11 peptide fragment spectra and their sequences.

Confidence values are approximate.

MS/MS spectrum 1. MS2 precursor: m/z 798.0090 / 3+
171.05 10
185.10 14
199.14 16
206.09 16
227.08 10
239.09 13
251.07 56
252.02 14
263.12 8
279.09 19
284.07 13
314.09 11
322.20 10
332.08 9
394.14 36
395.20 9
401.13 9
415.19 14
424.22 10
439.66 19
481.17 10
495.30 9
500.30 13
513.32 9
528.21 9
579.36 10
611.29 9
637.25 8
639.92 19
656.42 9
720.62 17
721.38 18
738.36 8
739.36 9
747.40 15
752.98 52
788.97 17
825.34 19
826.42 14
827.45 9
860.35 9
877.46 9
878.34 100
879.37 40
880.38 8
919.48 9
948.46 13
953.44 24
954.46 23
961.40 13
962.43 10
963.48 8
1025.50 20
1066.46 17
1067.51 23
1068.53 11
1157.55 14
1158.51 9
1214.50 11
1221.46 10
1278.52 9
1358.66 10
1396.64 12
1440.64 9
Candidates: {"MFDYTDDPEGPVM(ox)PGSHSVER(+10)": "99%"}
Mods: oxidation on M13 and a heavy SILAC label on R21 | Formula: C95[13C]6H148N22[15N]4O37S2 | Neutral mass: 2391.005 Da
Peak labels: 185.10 [y(1)]; 314.09 [y(2)]; 500.30 [y(4)]; 637.25 [y(5)]; 439.66 [y(8)++]; 1025.50 [y(9)]; 513.32 [y(9)++]; 1221.46 [y(11)]; 611.29 [y(11)++]; 1278.52 [y(12)]; 639.92 [y(12)++]; 752.98 [y(14)++]; 279.09 [b(2)]; 394.14 [b(3)]; 251.07 [a(2)]; 860.35 [y(8)-H2O or a(7)]; 878.34 [y(8) or b(16)++]

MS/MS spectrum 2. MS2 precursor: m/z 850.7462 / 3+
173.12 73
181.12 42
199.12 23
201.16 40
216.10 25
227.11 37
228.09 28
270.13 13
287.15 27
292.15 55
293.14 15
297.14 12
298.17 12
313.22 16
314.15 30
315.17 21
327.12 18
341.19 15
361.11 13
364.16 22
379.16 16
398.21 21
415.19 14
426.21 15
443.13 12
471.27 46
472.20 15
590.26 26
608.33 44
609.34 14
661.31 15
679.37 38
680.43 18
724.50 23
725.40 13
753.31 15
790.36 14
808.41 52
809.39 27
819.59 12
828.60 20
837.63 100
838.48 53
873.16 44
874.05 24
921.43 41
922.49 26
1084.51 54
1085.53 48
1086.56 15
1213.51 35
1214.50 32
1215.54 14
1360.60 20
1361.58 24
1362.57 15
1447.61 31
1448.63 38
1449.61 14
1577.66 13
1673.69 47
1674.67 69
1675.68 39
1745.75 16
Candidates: {"SLYQSAGVAPESFEYIEAHGTGTK(+8)": "99%"}
Mods: a heavy SILAC label on K24 | Formula: C107[13C]6H168N26[15N]2O39 | Neutral mass: 2549.217 Da
Peak labels: 313.22 [y(3)]; 471.27 [y(5)]; 608.33 [y(6)]; 679.37 [y(7)]; 808.41 [y(8)]; 921.43 [y(9)]; 1084.51 [y(10)]; 1213.51 [y(11)]; 1360.60 [y(12)]; 1447.61 [y(13)]; 724.50 [y(13)++]; 1673.69 [y(15)]; 837.63 [y(15)++]; 873.16 [y(16)++]; 201.16 [b(2)]; 364.16 [b(3)]; 590.26 [y(6)-H2O]; 661.31 [y(7)-H2O]; 790.36 [y(8)-H2O]; 828.60 [y(15)-H2O++]; 1448.63 [b(14)-H2O]; 173.12 [a(2)]; 472.20 [y(5) iso1]; 609.34 [y(6) iso1]; 680.43 [y(7) iso1]; 809.39 [y(8) iso1]; 1214.50 [y(11) iso1]; 1449.61 [b(14)-H2O iso1]

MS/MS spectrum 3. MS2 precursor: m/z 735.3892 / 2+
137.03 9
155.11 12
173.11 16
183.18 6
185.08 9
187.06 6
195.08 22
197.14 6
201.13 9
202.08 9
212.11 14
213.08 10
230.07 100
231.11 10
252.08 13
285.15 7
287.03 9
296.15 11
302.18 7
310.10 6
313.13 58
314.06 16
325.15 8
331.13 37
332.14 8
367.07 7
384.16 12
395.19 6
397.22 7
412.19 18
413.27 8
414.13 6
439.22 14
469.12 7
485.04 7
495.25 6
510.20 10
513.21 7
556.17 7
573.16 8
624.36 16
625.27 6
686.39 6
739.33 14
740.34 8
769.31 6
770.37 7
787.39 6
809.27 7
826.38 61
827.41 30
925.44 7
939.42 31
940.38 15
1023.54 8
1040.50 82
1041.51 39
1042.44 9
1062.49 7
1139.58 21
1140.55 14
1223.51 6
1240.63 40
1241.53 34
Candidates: {"TQTVTISDNANAVK(+8)": "99%"}
Mods: a heavy SILAC label on K14 | Formula: C54[13C]6H104N16[15N]2O24 | Neutral mass: 1468.764 Da
Peak labels: 155.11 [y(1)]; 325.15 [y(3)]; 439.22 [y(4)]; 510.20 [y(5)]; 624.36 [y(6)]; 739.33 [y(7)]; 826.38 [y(8)]; 939.42 [y(9)]; 1040.50 [y(10)]; 1139.58 [y(11)]; 1240.63 [y(12)]; 230.07 [b(2)]; 331.13 [b(3)]; 137.03 [y(1)-H2O]; 809.27 [y(8)-NH3]; 1023.54 [y(10)-NH3]; 1223.51 [y(12)-NH3]; 212.11 [b(2)-H2O]; 313.13 [b(3)-H2O]; 412.19 [b(4)-H2O]; 513.21 [b(5)-H2O]; 202.08 [a(2)]; 625.27 [y(6) iso1]; 740.34 [y(7) iso1]; 827.41 [y(8) iso1]; 940.38 [y(9) iso1]; 1041.51 [y(10) iso1]; 1140.55 [y(11) iso1]; 1241.53 [y(12) iso1]

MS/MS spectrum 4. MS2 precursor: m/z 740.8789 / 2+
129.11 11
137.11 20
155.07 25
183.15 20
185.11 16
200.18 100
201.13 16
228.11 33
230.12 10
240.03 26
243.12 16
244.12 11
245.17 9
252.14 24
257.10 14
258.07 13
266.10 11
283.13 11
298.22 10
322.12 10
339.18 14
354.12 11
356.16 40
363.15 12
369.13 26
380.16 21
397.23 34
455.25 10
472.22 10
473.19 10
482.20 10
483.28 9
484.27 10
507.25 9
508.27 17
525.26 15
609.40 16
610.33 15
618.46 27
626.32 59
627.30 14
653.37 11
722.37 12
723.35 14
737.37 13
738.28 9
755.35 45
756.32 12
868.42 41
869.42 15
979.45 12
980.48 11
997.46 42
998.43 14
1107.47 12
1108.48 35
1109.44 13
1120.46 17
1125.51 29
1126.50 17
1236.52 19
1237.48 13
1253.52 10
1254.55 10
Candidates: {"NLQQELETQNQK(+8)": "99%"}
Mods: a heavy SILAC label on K12 | Formula: C54[13C]6H101N17[15N]2O24 | Neutral mass: 1479.743 Da
Peak labels: 155.07 [y(1)]; 283.13 [y(2)]; 397.23 [y(3)]; 525.26 [y(4)]; 626.32 [y(5)]; 755.35 [y(6)]; 868.42 [y(7)]; 997.46 [y(8)]; 1125.51 [y(9)]; 1253.52 [y(10)]; 228.11 [b(2)]; 356.16 [b(3)]; 484.27 [b(4)]; 137.11 [y(1)-H2O]; 266.10 [y(2)-NH3]; 380.16 [y(3)-NH3]; 507.25 [y(4)-H2O]; 508.27 [y(4)-NH3]; 737.37 [y(6)-H2O]; 979.45 [y(8)-H2O]; 1108.48 [y(9)-NH3]; 1236.52 [y(10)-NH3]; 339.18 [b(3)-NH3]; 200.18 [a(2)]; 756.32 [y(6) iso1]; 869.42 [y(7) iso1]; 998.43 [y(8) iso1]; 1109.44 [y(9)-NH3 iso1]; 1126.50 [y(9) iso1]; 1237.48 [y(10)-NH3 iso1]

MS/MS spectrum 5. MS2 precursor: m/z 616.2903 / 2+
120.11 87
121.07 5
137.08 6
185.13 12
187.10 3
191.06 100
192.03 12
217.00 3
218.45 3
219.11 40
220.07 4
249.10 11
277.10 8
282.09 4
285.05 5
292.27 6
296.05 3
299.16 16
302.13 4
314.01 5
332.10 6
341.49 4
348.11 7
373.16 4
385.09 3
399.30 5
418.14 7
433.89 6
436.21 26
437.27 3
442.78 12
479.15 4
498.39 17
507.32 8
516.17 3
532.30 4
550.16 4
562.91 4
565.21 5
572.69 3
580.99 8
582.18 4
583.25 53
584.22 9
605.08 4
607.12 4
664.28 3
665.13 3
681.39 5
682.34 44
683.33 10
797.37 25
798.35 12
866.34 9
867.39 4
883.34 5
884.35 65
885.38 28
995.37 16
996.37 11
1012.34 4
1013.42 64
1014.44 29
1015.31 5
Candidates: {"AFESDVFHNR(+10)": "99%"}
Mods: a heavy SILAC label on R10 | Formula: C48[13C]6H76N12[15N]4O17 | Neutral mass: 1230.566 Da
Peak labels: 185.13 [y(1)]; 299.16 [y(2)]; 436.21 [y(3)]; 583.25 [y(4)]; 682.34 [y(5)]; 797.37 [y(6)]; 399.30 [y(6)++]; 884.35 [y(7)]; 442.78 [y(7)++]; 1013.42 [y(8)]; 507.32 [y(8)++]; 580.99 [y(9)++]; 219.11 [b(2)]; 348.11 [b(3)]; 550.16 [b(5)]; 282.09 [y(2)-NH3]; 565.21 [y(4)-H2O]; 866.34 [y(7)-H2O]; 995.37 [y(8)-H2O]; 498.39 [y(8)-H2O++]; 532.30 [b(5)-H2O]; 191.06 [a(2)]; 120.11 [immonium F]; 437.27 [y(3) iso1]; 584.22 [y(4) iso1]; 683.33 [y(5) iso1]; 798.35 [y(6) iso1]; 885.38 [y(7) iso1]; 996.37 [y(8)-H2O iso1]; 1014.44 [y(8) iso1]

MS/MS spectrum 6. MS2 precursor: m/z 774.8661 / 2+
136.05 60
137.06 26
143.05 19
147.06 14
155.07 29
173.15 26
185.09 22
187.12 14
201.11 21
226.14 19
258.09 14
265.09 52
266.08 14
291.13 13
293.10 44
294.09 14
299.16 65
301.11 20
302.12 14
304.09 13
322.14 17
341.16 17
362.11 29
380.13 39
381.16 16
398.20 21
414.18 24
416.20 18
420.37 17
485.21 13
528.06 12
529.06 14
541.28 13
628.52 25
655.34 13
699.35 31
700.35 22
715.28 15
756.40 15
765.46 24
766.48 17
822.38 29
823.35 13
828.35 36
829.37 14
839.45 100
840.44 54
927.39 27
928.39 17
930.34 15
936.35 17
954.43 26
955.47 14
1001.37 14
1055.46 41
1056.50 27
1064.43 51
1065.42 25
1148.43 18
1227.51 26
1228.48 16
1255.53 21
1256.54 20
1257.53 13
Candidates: {"PSHYHVLWDDNR(+10)": "99%"}
Mods: a heavy SILAC label on R12 | Formula: C63[13C]6H95N17[15N]4O20 | Neutral mass: 1547.718 Da
Peak labels: 299.16 [y(2)]; 414.18 [y(3)]; 529.06 [y(4)]; 715.28 [y(5)]; 828.35 [y(6)]; 927.39 [y(7)]; 1064.43 [y(8)]; 1227.51 [y(9)]; 322.14 [b(3)]; 485.21 [b(4)]; 304.09 [b(3)-H2O]; 185.09 [b(2) or y(1)]; 136.05 [immonium Y]; 829.37 [y(6) iso1]; 928.39 [y(7) iso1]; 1065.42 [y(8) iso1]; 1228.48 [y(9) iso1]

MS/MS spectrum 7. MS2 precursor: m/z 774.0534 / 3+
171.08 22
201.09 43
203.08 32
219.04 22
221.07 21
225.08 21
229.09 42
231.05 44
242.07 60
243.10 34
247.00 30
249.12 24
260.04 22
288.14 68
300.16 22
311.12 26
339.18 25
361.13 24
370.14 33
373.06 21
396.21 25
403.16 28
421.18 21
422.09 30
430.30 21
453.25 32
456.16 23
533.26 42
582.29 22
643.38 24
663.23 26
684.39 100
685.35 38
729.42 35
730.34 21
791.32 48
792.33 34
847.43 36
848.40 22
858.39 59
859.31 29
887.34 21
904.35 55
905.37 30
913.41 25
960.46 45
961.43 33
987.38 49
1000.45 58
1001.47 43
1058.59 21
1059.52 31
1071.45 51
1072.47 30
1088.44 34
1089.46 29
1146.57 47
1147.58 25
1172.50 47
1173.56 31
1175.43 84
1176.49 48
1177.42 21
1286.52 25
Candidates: {"LQQYEEIIQSTEEFENALK(+8)": "99%"}
Mods: a heavy SILAC label on K19 | Formula: C96[13C]6H158N22[15N]2O37 | Neutral mass: 2319.138 Da
Peak labels: 339.18 [y(3)]; 453.25 [y(4)]; 582.29 [y(5)]; 729.42 [y(6)]; 858.39 [y(7)]; 987.38 [y(8)]; 1088.44 [y(9)]; 1175.43 [y(10)]; 242.07 [b(2)]; 370.14 [b(3)]; 533.26 [b(4)]; 791.32 [b(6)]; 396.21 [b(6)++]; 904.35 [b(7)]; 1286.52 [y(11)-NH3]; 643.38 [y(11)-H2O++]; 225.08 [b(2)-NH3]; 887.34 [b(7)-NH3]; 1000.45 [b(8)-NH3]; 730.34 [y(6) iso1]; 859.31 [y(7) iso1]; 905.37 [b(7) iso1]; 1001.47 [b(8)-NH3 iso1]; 1089.46 [y(9) iso1]; 1176.49 [y(10) iso1]

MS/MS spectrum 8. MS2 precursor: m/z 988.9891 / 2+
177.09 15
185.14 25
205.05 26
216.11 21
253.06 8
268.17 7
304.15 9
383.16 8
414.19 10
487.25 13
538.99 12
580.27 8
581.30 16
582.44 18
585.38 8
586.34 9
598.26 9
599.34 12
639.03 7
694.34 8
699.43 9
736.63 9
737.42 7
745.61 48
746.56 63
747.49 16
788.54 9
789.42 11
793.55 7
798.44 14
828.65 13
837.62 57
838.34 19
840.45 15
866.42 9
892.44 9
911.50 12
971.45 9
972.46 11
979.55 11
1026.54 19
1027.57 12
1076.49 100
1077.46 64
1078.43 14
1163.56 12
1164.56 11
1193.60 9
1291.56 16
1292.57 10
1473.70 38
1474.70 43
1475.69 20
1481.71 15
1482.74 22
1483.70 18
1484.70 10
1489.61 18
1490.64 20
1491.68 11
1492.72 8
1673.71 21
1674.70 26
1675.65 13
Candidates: {"GFVPSPTSQPGGHESLVDR(+10)": "99%"}
Mods: a heavy SILAC label on R19 | Formula: C79[13C]6H131N21[15N]4O29 | Neutral mass: 1975.964 Da
Peak labels: 185.14 [y(1)]; 599.34 [y(5)]; 979.55 [y(9)]; 1076.49 [y(10)]; 538.99 [y(10)++]; 1291.56 [y(12)]; 1489.61 [y(14)]; 745.61 [y(14)++]; 1673.71 [y(16)]; 837.62 [y(16)++]; 205.05 [b(2)]; 304.15 [b(3)]; 585.38 [b(6)]; 581.30 [y(5)-H2O]; 383.16 [b(4)-H2O]; 177.09 [a(2)]; 1077.46 [y(10) iso1]; 1292.57 [y(12) iso1]; 1490.64 [y(14) iso1]; 1674.70 [y(16) iso1]

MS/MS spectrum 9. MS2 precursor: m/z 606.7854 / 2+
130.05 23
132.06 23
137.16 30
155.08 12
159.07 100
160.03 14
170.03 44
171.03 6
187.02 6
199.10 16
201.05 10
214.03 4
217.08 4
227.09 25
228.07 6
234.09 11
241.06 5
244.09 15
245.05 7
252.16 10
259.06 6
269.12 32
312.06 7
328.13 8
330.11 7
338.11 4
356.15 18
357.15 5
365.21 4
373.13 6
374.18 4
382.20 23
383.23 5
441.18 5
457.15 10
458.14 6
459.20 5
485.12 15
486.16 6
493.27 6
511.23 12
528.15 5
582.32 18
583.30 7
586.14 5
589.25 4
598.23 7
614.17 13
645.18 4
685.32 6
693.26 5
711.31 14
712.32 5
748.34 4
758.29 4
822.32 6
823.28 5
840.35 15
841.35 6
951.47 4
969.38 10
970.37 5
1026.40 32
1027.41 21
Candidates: {"WGEEEAELNK(+8)": "99%"}
Mods: a heavy SILAC label on K10 | Formula: C46[13C]6H77N11[15N]2O20 | Neutral mass: 1211.556 Da
Peak labels: 155.08 [y(1)]; 269.12 [y(2)]; 382.20 [y(3)]; 511.23 [y(4)]; 582.32 [y(5)]; 711.31 [y(6)]; 356.15 [y(6)++]; 840.35 [y(7)]; 969.38 [y(8)]; 1026.40 [y(9)]; 244.09 [b(2)]; 373.13 [b(3)]; 137.16 [y(1)-H2O]; 252.16 [y(2)-NH3]; 365.21 [y(3)-NH3]; 493.27 [y(4)-H2O]; 693.26 [y(6)-H2O]; 822.32 [y(7)-H2O]; 951.47 [y(8)-H2O]; 485.12 [y(8)++ or b(4)-NH3]; 383.23 [y(3) iso1]; 583.30 [y(5) iso1]; 712.32 [y(6) iso1]; 841.35 [y(7) iso1]; 970.37 [y(8) iso1]; 1027.41 [y(9) iso1]

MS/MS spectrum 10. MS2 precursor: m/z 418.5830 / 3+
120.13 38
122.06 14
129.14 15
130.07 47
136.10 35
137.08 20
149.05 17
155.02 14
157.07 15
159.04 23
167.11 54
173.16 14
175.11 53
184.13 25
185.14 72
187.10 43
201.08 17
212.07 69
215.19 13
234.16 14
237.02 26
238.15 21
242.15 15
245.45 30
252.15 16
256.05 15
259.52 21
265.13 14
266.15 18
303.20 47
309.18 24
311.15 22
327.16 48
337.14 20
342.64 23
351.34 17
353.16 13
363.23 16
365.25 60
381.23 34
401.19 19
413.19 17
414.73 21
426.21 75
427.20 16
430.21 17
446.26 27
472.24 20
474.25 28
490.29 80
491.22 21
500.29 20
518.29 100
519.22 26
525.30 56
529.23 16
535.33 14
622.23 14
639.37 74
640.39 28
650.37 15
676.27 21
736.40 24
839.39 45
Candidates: {"R(+10)LTHPNVVAAR(+10)": "99%"}
Mods: a heavy SILAC label on R1 and a heavy SILAC label on R11 | Formula: C41[13C]12H92N12[15N]8O14 | Neutral mass: 1252.727 Da
Peak labels: 185.14 [y(1)]; 256.05 [y(2)]; 327.16 [y(3)]; 426.21 [y(4)]; 525.30 [y(5)]; 639.37 [y(6)]; 736.40 [y(7)]; 381.23 [b(3)]; 518.29 [b(4)]; 365.25 [b(6)++]; 414.73 [b(7)++]; 167.11 [y(1)-H2O]; 309.18 [y(3)-H2O]; 252.15 [a(2)]; 353.16 [a(3)]; 363.23 [b(3)-H2O or y(10)+++]; 500.29 [b(4)-H2O or b(9)++]; 535.33 [b(10)++ or y(10)-H2O++]; 427.20 [y(4) iso1]; 519.22 [b(4) iso1]; 640.39 [y(6) iso1]

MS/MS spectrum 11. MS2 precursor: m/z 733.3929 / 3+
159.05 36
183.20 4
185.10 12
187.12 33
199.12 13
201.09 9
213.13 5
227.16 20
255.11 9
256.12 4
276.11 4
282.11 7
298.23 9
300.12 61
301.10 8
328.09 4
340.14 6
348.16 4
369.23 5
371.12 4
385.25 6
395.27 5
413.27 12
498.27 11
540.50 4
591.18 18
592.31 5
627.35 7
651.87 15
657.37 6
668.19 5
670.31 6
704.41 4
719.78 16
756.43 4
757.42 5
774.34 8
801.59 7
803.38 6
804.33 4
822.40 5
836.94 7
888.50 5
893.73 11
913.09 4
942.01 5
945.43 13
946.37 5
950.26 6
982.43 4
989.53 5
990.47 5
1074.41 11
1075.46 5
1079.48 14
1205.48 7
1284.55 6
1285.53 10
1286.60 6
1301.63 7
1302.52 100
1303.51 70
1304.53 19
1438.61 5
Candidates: {"SVLLLAYK(+8)PMEGNFEEIAR(+10)": "99%"}
Mods: a heavy SILAC label on K8 and a heavy SILAC label on R19 | Formula: C87[13C]12H158N18[15N]6O29S | Neutral mass: 2197.157 Da
Peak labels: 185.10 [y(1)]; 369.23 [y(3)]; 498.27 [y(4)]; 774.34 [y(6)]; 888.50 [y(7)]; 945.43 [y(8)]; 1074.41 [y(9)]; 1205.48 [y(10)]; 1302.52 [y(11)]; 651.87 [y(11)++]; 1438.61 [y(12)]; 719.78 [y(12)++]; 801.59 [y(13)++]; 836.94 [y(14)++]; 893.73 [y(15)++]; 187.12 [b(2)]; 300.12 [b(3)]; 413.27 [b(4)]; 756.43 [y(6)-H2O]; 757.42 [y(6)-NH3]; 1284.55 [y(11)-H2O]; 1285.53 [y(11)-NH3]; 282.11 [b(3)-H2O]; 395.27 [b(4)-H2O]; 159.05 [a(2)]; 385.25 [a(4)]; 946.37 [y(8) iso1]; 1075.46 [y(9) iso1]; 1286.60 [y(11)-NH3 iso1]; 1303.51 [y(11) iso1]

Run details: The sample material stems from Homo sapiens. Note that the instrument was Orbitrap Fusion. Expect fragment mass errors of up to 0.5 m/z.